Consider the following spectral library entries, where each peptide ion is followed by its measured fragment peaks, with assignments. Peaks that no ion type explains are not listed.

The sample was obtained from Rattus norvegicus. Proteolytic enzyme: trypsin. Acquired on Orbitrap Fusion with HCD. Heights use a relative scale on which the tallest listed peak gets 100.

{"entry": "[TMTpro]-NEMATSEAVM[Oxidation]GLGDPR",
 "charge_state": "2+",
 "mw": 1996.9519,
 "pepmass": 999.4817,
 "mz": [158.09,175.12,254.16,255.15,272.17,305.21,419.26,548.30,679.34,750.38,851.43,938.46,967.48,1049.49,1067.50,1138.54,1209.61,1237.60,1320.64,1662.80],
 "ab": [2,10,3,6,100,2,4,5,4,5,3,1,7,1,4,5,2,3,1,3],
 "label": ["y1-NH3","y1","y2-H2O","y2-NH3","y2","whole tag","b1","b2","b3","b4","b5","b6","precursor-CH4SO^2+","b7-H2O","b7","b8","a9","b9","b10-CH4SO","b14-CH4SO"]}
How sure: 0.99